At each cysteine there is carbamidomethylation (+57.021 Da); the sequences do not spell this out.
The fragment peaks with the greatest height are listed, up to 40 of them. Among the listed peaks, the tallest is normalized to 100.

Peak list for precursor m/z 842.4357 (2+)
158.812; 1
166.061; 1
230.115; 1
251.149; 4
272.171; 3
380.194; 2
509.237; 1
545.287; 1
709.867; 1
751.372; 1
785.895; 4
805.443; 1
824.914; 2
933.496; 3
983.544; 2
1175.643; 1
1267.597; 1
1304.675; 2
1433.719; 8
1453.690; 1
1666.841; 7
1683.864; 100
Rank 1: LHEENKQFLCIPR 0.99
Mods: only the fixed ones
Precursor mass error: +0.3 ppm
Explained intensity: 88%
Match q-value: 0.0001
Source protein: Large subunit GTPase 1 homolog (LSG1, Q9H089)
Precursor neutral mass: 1682.857 Da
Fragment ions: 251.149 = b2 | 272.171 = y2 | 380.194 = b3 | 509.237 = b4 | 545.287 = y4 | 751.372 = b6 | 785.895 = y12^2 | 805.443 = y6 | 933.496 = y7 | 1175.643 = y9 | 1304.675 = y10 | 1433.719 = y11 | 1683.864 = parent

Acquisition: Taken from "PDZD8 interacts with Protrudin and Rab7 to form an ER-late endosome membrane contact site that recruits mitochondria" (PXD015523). Source species: Homo sapiens. Digest: trypsin. Note that the instrument was Q Exactive Plus. Where isotope peaks gave a fragment's charge, it was converted to its singly charged m/z.